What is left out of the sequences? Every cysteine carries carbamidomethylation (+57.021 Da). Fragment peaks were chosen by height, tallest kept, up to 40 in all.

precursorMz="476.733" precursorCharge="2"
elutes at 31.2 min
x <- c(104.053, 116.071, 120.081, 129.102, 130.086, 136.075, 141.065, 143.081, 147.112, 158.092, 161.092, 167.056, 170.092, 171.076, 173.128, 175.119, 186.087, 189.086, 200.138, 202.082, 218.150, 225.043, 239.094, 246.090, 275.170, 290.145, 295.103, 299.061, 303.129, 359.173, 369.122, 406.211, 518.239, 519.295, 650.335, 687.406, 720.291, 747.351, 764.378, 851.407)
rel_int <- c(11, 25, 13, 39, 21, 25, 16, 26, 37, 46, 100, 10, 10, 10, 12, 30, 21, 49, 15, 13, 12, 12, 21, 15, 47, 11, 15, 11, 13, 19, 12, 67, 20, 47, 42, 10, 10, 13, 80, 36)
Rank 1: TSNMIMGAK
Certainty: 0.99
Also possible: none
PTMs: none
Chemical formula: C38H69N11O13S2
Theoretical neutral mass: 951.4518 Da
Share of listed intensity explained: 66%
Cleavages seen: 8 of 8
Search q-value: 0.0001
Organism: Marchantia polymorpha
Order taken from the database: none
Peak assignments:
161.092,a2
764.378,y7
406.211,y4
189.086,b2
519.295,y5
275.170,y3
650.335,y6
129.102,y1-H2O
147.112,y1
851.407,y8
130.086,y1-NH3
359.173,internal-NMI
246.090,internal-NM
200.138,y2-H2O
202.082,internal-SN
303.129,b3
747.351,y7-NH3
218.150,y2
104.053,M immonium
171.076,b2-H2O

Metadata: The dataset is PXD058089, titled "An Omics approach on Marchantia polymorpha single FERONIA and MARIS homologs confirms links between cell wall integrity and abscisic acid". This one is from Marchantia polymorpha. Experimental condition: run type: fraction series; material: thallus with rhizoids; pooled conditions: Tak-1, Tak-2, Mpfer-1, Mpmri-1; extract: strong cation exchange fractionation; fraction: SCX fraction 5. Digest: trypsin. The mass spectrometer used was Q Exactive Plus, with HCD as the fragmentation method.